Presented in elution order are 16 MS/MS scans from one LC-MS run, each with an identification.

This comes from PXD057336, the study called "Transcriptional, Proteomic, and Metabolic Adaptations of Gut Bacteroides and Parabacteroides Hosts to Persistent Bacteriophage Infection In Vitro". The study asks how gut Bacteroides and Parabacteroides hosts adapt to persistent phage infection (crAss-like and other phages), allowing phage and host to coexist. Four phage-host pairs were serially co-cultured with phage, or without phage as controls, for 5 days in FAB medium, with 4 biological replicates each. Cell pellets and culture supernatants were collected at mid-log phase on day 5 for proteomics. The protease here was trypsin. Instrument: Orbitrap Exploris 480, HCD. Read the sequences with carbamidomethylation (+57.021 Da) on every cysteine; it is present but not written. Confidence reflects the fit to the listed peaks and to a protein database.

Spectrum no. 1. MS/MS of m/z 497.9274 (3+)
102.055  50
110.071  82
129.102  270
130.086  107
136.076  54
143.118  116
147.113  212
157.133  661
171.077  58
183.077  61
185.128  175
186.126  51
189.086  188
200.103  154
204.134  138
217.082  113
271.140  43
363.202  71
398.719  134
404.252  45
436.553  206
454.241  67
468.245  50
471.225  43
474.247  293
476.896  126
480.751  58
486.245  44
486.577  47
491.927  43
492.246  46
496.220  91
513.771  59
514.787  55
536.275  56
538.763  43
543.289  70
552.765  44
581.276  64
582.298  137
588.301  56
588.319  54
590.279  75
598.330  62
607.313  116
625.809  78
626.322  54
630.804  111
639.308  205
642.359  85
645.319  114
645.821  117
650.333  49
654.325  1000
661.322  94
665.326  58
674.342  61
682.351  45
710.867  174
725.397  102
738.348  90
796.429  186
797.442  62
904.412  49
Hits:
  ALGSHVDRHDSIGK (99%)
Ions assigned: y(12)++ (654.325) | a(2)+ (157.133) | y(13)+++ (474.247) | y(1)-H2O+ (129.102) | y(1)+ (147.113) | y(12)+++ (436.553) | y(6)-NH3+ (639.308) | b(2)+ (185.128) | y(13)++ (710.867) | y(2)+ (204.134) | y(10)++ (582.298) | y(12)-H2O++ iso1 (645.821) | y(12)-H2O++ (645.319) | y(1)-NH3+ (130.086) | Imm-H (110.071) | y(11)++ (625.809) | y(9)++ (513.771) | precursor-NH3+++ (492.246) | y(4)+ (404.252) | precursor-H2O+++ (491.927)

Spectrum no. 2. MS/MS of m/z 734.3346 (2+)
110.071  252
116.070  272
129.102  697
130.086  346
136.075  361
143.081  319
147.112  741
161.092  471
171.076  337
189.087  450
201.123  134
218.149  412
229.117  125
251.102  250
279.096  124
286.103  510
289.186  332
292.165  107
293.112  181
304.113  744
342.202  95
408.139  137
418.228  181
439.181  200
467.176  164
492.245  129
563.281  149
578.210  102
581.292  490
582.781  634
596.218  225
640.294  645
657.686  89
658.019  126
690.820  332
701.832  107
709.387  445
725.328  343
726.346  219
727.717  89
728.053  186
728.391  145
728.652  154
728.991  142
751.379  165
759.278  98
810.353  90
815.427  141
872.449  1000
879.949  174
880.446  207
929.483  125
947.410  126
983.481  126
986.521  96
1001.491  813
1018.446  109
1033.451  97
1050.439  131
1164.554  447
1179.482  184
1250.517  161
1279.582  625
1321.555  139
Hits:
  STDYEYKYEAAK (99%)
Ions assigned: y(7)+ (872.449) | y(8)+ (1001.491) | b(3)+ (304.113) | y(1)+ (147.112) | y(1)-H2O+ (129.102) | y(10)++ (640.294) | y(9)++ (582.781) | y(10)+ (1279.582) | b(3)-H2O+ (286.103) | y(5)+ (581.292) | a(2)+ (161.092) | b(2)+ (189.087) | y(9)+ (1164.554) | y(6)+ (709.387) | y(2)+ (218.149) | Imm-Y (136.075) | y(1)-NH3+ (130.086) | precursor-H2O++ (725.328) | b(2)-H2O+ (171.076) | y(11)++ (690.820) | y(3)+ (289.186) | internal AA (143.081) | internal DY-CO (251.102) | b(5)+ (596.218) | a(4)+ (439.181) | b(9)+ (1179.482) | y(4)+ (418.228) | internal YE (293.112) | b(4)+ (467.176) | b(10)+ (1250.517) | y(5)-H2O+ (563.281) | b(11)+ (1321.555) | internal DYE (408.139) | y(2)-NH3+ (201.123) | b(8)+ (1050.439) | y(8)-H2O++ (492.245) | y(8)-H2O+ (983.481) | internal DY (279.096) | internal YK (292.165) | b(5)-H2O+ (578.210) | b(6)+ (759.278)

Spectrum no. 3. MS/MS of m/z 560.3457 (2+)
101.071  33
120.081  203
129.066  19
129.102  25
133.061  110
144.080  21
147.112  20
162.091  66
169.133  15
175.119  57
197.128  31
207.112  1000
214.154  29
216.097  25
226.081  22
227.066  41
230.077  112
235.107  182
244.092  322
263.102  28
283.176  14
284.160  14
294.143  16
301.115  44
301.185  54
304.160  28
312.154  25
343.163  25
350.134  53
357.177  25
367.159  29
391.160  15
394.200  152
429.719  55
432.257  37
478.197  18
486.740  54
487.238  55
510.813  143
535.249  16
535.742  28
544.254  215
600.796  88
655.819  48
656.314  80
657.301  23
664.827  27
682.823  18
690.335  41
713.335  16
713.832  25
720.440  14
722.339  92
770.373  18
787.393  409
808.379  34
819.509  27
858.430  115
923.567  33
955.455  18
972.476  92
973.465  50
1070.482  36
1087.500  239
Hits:
  VPGGGLKPIPGK (90%)
Ions assigned: y(11)++ (510.813) | y(3)+ (301.185) | y(10)+ (923.567) | b(2)+ (197.128) | b(9)+ (819.509) | y(1)-H2O+ (129.102) | y(1)+ (147.112) | a(2)+ (169.133) | y(3)-NH3+ (284.160) | y(3)-H2O+ (283.176)

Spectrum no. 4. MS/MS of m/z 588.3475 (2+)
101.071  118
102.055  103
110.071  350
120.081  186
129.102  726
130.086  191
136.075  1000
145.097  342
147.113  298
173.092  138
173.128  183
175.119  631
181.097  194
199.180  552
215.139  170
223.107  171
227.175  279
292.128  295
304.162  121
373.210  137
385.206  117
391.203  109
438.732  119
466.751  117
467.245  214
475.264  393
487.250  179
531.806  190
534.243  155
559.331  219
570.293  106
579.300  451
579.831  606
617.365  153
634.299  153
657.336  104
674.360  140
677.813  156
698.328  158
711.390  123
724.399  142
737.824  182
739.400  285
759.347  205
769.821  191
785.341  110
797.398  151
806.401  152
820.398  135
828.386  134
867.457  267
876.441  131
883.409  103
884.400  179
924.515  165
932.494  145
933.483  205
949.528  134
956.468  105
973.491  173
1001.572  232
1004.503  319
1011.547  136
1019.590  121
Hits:
  LLFKDEVRR (99%)
Ions assigned: y(1)+ (175.119) | precursor-NH3++ (579.831) | a(2)+ (199.180) | y(7)++ (475.264) | b(2)+ (227.175) | b(8)+ (1001.572) | y(4)+ (559.331) | y(8)++ (531.806) | Imm-F (120.081) | b(5)+ (617.365) | y(7)-NH3+ (932.494) | y(5)+ (674.360) | y(7)+ (949.528) | y(7)-NH3++ (466.751) | y(5)-NH3+ (657.336) | Imm-E (102.055)
Probable second peptide in the scan: YSSLTLHPEK, 2+, precursor 587.81. Ions: y(1)+ (147.113) | y(3)+ (373.210) | y(6)+ (724.399) | y(8)+ (924.515) | y(9)+ (1011.547)

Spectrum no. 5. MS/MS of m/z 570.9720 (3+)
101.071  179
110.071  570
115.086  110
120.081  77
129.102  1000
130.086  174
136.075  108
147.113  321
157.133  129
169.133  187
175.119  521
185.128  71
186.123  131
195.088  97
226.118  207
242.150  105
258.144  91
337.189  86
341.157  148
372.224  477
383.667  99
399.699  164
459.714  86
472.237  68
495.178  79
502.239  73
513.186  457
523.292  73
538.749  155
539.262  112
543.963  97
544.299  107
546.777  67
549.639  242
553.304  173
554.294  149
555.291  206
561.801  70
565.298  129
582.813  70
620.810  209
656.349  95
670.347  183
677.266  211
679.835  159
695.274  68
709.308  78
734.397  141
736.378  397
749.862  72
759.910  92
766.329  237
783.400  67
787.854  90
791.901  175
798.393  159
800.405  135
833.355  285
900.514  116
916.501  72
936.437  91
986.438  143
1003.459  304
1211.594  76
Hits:
  KGVILQAHM(ox)DMVPQK (85%)
  KGVILQAHMDM(ox)VPQK (5%)
The doubt is over which residue is modified.
Ions assigned (best match): y(1)-H2O+ (129.102) | Imm-H (110.071) | y(3)+ (372.224) | y(1)+ (147.113) | precursor-CH4SO+++ (549.639) | b(11)++ (620.810) | b(10)++ (555.291) | b(12)++ (670.347) | Imm-Q (101.071) | y(14)++ (791.901) | y(1)-NH3+ (130.086) | b(2)+ (186.123) | precursor-NH3+++ (565.298) | y(14)-CH4SO++ (759.910) | y(2)-NH3+ (258.144) | b(10)-NH3++ (546.777) | y(14)-NH3++ (783.400)

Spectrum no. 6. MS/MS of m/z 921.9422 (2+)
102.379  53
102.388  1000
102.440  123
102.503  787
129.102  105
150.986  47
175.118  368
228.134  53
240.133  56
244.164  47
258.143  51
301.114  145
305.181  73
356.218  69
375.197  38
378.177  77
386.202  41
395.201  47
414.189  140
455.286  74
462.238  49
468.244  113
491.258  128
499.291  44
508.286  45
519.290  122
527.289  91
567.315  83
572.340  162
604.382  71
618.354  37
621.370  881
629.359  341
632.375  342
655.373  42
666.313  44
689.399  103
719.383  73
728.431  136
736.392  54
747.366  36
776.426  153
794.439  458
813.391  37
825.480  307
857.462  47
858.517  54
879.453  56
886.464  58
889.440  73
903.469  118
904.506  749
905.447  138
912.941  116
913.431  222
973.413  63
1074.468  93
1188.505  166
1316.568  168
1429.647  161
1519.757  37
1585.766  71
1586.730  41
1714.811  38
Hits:
  KEGVLQNTCFYQAER (99%)
Ions assigned: y(1)+ (175.118) | precursor-NH3++ (913.431) | y(10)+ (1316.568) | y(9)+ (1188.505) | y(11)+ (1429.647) | precursor-H2O++ (912.941) | y(8)+ (1074.468) | y(13)+ (1585.766) | y(7)+ (973.413) | b(2)-H2O+ (240.133) | b(2)+ (258.143) | y(5)+ (666.313) | b(6)+ (655.373) | y(3)+ (375.197) | y(14)+ (1714.811) | y(6)+ (813.391)

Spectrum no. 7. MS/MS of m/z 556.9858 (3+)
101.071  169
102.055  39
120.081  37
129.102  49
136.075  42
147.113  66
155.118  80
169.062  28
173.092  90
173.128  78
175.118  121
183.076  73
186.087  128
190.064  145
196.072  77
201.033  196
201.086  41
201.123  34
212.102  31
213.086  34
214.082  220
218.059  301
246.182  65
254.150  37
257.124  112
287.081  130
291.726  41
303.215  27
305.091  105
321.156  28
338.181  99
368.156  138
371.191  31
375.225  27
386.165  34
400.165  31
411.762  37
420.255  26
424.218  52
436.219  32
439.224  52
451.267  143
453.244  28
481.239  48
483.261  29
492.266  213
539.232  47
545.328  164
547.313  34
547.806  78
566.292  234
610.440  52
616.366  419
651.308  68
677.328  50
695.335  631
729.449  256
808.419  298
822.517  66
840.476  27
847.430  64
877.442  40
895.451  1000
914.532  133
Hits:
  KRVILPDPVFNDQK (90%)
Ions assigned: Imm-Q (101.071) | y(5)+ (651.308) | y(1)+ (147.113) | b(7)+ (822.517) | y(7)+ (847.430) | y(7)++ (424.218) | b(5)+ (610.440) | y(1)-H2O+ (129.102) | b(7)++ (411.762) | Imm-F (120.081)
Probable second peptide in the scan: GCSIEDIYR, 2+, precursor 556.75. Ions: y(1)+ (175.118) | b(2)+ (218.059) | b(3)+ (305.091) | y(2)+ (338.181) | y(3)+ (451.267) | y(4)+ (566.292) | y(5)+ (695.335) | y(6)+ (808.419) | y(7)+ (895.451)

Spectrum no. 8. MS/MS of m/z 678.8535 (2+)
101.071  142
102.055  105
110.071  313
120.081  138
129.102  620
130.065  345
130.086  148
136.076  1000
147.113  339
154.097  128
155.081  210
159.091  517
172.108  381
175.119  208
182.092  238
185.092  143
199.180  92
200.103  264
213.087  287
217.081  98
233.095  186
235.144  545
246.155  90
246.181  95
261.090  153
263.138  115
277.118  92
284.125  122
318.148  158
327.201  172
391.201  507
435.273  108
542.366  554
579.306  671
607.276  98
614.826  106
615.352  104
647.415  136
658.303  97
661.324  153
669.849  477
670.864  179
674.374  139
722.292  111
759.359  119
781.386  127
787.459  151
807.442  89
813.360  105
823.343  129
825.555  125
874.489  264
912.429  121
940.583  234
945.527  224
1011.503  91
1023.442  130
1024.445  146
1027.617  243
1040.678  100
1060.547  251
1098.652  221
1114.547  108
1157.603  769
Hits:
  QAPDASLEEAVVK (99%)
Ions assigned: y(11)+ (1157.603) | y(11)++ (579.306) | y(1)-H2O+ (129.102) | precursor-H2O++ (669.849) | a(2)+ (172.108) | y(1)+ (147.113) | b(2)+ (200.103) | y(8)+ (874.489) | y(10)+ (1060.547) | b(2)-H2O+ (182.092) | y(9)+ (945.527) | y(7)+ (787.459) | y(1)-NH3+ (130.086) | a(1)+ (101.071) | y(6)+ (674.374) | internal APD (284.125) | y(12)++ (614.826) | Imm-E (102.055) | y(2)+ (246.181)

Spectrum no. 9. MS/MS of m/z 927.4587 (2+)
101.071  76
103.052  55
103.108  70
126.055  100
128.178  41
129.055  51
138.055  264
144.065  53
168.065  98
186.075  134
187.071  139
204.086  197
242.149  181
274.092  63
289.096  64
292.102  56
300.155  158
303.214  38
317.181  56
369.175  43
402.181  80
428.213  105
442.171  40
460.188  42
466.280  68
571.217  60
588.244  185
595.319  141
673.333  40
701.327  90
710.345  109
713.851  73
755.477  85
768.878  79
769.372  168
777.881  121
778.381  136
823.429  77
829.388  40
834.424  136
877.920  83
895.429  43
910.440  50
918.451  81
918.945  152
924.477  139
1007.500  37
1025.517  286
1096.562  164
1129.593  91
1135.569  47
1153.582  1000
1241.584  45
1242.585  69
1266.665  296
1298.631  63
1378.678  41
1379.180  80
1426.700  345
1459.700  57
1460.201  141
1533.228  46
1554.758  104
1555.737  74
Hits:
  GEIQCIGATTLDEYRK (99%)
Ions assigned: y(10)+ (1153.582) | y(12)+ (1426.700) | y(11)+ (1266.665) | y(8)+ (1025.517) | b(5)+ (588.244) | internal IQ (242.149) | y(13)-NH3++ (769.372) | y(9)+ (1096.562) | b(3)+ (300.155) | precursor-NH3++ (918.945) | y(4)+ (595.319) | y(7)+ (924.477) | b(2)+ (187.071) | y(14)++ (834.424) | y(13)++ iso1 (778.381) | y(13)++ (777.881) | y(5)+ (710.345) | b(4)+ (428.213) | y(13)+ (1554.758) | b(6)+ (701.327) | precursor-H2O++ (918.451) | internal IQC (402.181) | y(13)-H2O++ (768.878) | y(6)+ (823.429) | Imm-Q (101.071) | y(12)++ (713.851) | b(12)-H2O+ iso1 (1242.585) | y(3)+ (466.280) | internal QC (289.096) | b(5)-NH3+ (571.217) | y(10)-H2O+ (1135.569) | b(12)-H2O+ (1241.584) | a(6)+ (673.333) | b(8)+ (829.388) | y(2)+ (303.214)

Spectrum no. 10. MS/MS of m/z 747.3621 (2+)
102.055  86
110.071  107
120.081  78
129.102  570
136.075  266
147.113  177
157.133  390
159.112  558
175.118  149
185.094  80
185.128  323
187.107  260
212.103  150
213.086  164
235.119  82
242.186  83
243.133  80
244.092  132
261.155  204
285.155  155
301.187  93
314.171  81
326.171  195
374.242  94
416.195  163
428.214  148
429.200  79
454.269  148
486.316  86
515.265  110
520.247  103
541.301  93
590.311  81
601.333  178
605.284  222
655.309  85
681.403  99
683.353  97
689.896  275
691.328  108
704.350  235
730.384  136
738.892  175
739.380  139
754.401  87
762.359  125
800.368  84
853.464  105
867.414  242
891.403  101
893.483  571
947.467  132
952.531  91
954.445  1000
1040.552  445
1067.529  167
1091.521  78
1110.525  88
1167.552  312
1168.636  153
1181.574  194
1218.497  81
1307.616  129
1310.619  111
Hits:
  SVTDDNDLM(ox)IINK (90%)
Ions assigned: y(1)-H2O+ (129.102) | a(2)+ (159.112) | b(2)+ (187.107) | y(2)+ (261.155) | y(1)+ (147.113) | y(11)+ (1307.616) | y(3)+ (374.242)

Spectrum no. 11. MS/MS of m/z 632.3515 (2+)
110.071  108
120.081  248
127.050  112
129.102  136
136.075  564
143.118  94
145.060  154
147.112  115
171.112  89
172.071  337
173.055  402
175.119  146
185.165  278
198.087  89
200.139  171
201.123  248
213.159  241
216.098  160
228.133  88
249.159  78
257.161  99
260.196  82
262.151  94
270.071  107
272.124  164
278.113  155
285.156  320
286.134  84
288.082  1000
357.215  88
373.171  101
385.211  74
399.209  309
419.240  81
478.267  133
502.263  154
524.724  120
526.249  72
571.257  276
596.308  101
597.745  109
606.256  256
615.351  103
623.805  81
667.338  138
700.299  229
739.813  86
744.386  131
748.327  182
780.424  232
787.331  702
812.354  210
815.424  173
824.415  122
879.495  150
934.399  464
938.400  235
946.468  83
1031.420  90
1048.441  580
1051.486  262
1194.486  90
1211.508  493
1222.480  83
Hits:
  VGDIVLAGTAYGK (90%)
Ions assigned: Imm-Y (136.075) | y(8)+ (780.424) | b(3)+ (272.124) | y(9)+ (879.495) | y(7)+ (667.338) | a(2)+ (129.102) | y(1)+ (147.112) | y(6)+ (596.308) | a(4)+ (357.215) | b(4)+ (385.211)
Probable second peptide in the scan: DGDIGNIYNFSEGDHSR, 3+, precursor 632.61. Ions: b(2)+ (173.055) | y(1)+ (175.119) | y(2)+ (262.151) | b(3)+ (288.082) | y(3)+ (399.209) | y(5)+ (571.257) | y(6)+ (700.299) | y(7)+ (787.331) | y(8)+ (934.399) | y(9)+ (1048.441) | y(10)+ (1211.508)

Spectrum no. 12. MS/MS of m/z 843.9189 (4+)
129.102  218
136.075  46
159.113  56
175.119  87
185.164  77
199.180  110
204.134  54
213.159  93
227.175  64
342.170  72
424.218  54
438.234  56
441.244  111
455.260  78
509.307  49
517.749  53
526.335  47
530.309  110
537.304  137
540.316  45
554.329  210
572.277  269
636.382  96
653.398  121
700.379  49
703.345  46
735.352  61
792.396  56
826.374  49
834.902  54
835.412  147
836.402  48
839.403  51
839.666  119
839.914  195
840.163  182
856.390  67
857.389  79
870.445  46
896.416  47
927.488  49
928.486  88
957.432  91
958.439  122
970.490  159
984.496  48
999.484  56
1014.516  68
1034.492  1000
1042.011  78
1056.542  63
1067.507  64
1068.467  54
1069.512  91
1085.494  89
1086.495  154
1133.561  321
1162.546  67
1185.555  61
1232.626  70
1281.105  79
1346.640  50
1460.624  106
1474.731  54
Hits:
  RLPYPQDEYKDNGTNVQNALQDLKPANDR (99%)
Ions assigned: y(5)+ (572.277) | precursor-NH3++++ iso1 (839.914) | precursor-NH3++++ iso2 (840.163) | precursor-NH3++++ (839.666) | b(4)+ (530.309) | y(8)+ (928.486) | y(1)+ (175.119) | y(19)++ (1042.011) | b(9)+ (1162.546) | y(9)+ (1056.542) | b(19)+++ (735.352) | b(8)+ (999.484) | b(14)++ (839.403) | y(6)+ (700.379) | y(17)++ (927.488) | y(18)++ (984.496) | b(15)++ (896.416) | b(11)++ (703.345) | Imm-Y (136.075) | b(7)+ (870.445)

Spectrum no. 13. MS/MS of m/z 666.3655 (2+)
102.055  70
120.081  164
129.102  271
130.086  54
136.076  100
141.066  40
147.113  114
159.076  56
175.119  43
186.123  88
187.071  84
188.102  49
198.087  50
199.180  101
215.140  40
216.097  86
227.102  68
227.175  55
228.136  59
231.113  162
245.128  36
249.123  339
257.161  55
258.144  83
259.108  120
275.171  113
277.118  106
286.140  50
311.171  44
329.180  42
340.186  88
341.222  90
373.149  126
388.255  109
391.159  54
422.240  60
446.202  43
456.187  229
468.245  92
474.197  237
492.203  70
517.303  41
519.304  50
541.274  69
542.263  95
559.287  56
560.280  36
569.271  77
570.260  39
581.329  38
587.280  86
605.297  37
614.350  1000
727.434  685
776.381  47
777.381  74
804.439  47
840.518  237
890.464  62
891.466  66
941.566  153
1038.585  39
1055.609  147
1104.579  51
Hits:
  EFNTIIPEIQK (99%)
Ions assigned: y(5)+ (614.350) | y(6)+ (727.434) | a(2)+ (249.123) | y(1)-H2O+ (129.102) | b(4)-H2O+ (474.197) | y(7)+ (840.518) | Imm-F (120.081) | y(8)+ (941.566) | y(9)+ (1055.609) | b(3)-H2O+ (373.149) | b(2)-H2O+ (259.108) | y(1)+ (147.113) | y(2)+ (275.171) | y(3)+ (388.255) | b(2)+ (277.118) | internal II-CO (199.180) | internal PEIQ (468.245) | internal IPE (340.186) | internal NT (216.097) | b(5)-H2O+ (587.280) | y(2)-NH3+ (258.144) | b(4)+ (492.203) | a(1)+ (102.055) | internal PE (227.102) | y(2)-H2O+ (257.161) | internal II (227.175) | y(1)-NH3+ (130.086) | b(3)+ (391.159) | y(9)-H2O++ (519.304) | internal NT-H2O (198.087) | internal NT-CO (188.102) | internal NTI-H2O (311.171) | internal NTI (329.180) | y(4)+ (517.303) | internal TI (215.140) | y(9)-NH3+ (1038.585) | b(5)+ (605.297)

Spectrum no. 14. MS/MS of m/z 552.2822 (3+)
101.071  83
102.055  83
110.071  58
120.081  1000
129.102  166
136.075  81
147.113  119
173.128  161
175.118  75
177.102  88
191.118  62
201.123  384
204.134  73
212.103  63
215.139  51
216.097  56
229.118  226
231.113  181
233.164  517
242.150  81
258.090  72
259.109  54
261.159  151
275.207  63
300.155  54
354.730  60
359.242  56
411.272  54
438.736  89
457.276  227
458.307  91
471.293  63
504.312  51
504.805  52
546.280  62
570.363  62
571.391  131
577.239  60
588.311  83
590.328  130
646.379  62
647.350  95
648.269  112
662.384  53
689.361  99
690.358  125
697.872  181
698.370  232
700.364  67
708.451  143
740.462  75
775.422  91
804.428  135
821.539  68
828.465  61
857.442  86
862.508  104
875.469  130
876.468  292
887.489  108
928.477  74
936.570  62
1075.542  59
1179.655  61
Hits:
  QFGFDALTEELEKK (99%)
Ions assigned: Imm-F (120.081) | y(7)+ (876.468) | y(1)-H2O+ (129.102) | y(12)++ (690.358) | y(1)+ (147.113) | b(6)-H2O+ (648.269) | y(6)+ (775.422) | y(7)++ (438.736) | Imm-E (102.055) | y(10)++ (588.311) | a(1)+ (101.071) | y(2)+ (275.207) | y(5)+ (646.379) | precursor-H2O+++ (546.280) | b(5)-H2O+ (577.239) | internal DAL (300.155) | b(2)-NH3+ (259.109)
Probable second peptide in the scan: FITNGDADIHLVLAR, 3+, precursor 552.30. Ions: y(1)+ (175.118) | b(2)+ (261.159) | y(3)+ (359.242) | y(4)+ (458.307) | y(5)+ (571.391) | y(6)+ (708.451) | y(7)+ (821.539) | y(11)+ (1179.655)

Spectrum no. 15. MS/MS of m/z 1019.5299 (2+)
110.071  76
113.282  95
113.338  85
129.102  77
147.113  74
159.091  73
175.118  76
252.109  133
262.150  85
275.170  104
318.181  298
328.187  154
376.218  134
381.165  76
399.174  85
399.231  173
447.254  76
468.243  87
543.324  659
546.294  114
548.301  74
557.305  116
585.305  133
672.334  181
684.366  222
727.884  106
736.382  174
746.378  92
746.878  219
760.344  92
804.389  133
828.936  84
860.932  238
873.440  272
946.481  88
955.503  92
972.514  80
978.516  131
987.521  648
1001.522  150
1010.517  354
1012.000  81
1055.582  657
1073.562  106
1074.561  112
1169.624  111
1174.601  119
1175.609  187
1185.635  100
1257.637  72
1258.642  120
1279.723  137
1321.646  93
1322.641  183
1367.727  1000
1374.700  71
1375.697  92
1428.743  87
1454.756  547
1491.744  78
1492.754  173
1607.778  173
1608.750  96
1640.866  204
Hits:
  VLNAWSPTNPNSTIPALSR (90%)
Ions assigned: y(13)+ (1367.727) | y(5)+ (543.324) | y(10)+ (1055.582) | y(14)+ (1454.756) | y(13)++ (684.366) | y(11)+ (1169.624) | y(14)++ (727.884) | y(2)+ (262.150) | y(1)+ (175.118) | Imm-W (159.091)
Probable second peptide in the scan: FGILDGLM(ox)TTVHSTTATQK, 2+, precursor 1019.02. Ions: y(1)+ (147.113) | y(2)+ (275.170) | b(3)+ (318.181) | y(3)+ (376.218) | y(4)+ (447.254) | b(5)+ (546.294) | y(5)+ (548.301) | y(7)+ (736.382) | y(8)+ (873.440) | y(9)+ (972.514) | y(10)+ (1073.562) | y(11)+ (1174.601) | y(12)+ (1321.646) | y(14)+ (1491.744)

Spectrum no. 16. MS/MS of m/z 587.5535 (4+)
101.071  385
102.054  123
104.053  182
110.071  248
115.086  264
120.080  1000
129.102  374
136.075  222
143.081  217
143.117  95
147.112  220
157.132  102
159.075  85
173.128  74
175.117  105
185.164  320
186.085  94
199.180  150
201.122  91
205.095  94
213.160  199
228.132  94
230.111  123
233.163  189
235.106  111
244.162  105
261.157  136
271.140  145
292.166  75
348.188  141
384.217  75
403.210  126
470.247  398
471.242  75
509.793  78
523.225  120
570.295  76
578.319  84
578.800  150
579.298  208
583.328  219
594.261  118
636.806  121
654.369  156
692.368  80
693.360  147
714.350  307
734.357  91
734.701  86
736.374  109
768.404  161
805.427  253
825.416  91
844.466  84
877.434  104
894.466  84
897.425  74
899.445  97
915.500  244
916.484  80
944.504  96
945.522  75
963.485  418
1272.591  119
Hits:
  AAQLLNDLHVPFEMNALSAHR (99%)
Ions assigned: Imm-F (120.080) | y(4)+ (470.247) | Imm-Q (101.071) | a(2)+ (115.086) | Imm-H (110.071) | y(5)+ (583.328) | b(2)+ (143.081) | Imm-M (104.053) | y(7)+ (768.404) | y(6)+ (654.369) | b(3)+ (271.140) | Imm-E (102.054) | y(11)++ (636.806) | y(11)+ (1272.591) | y(1)+ (175.117) | y(8)+ (899.445) | b(11)-NH3++ (578.319) | b(4)+ (384.217) | y(5)++ (292.166)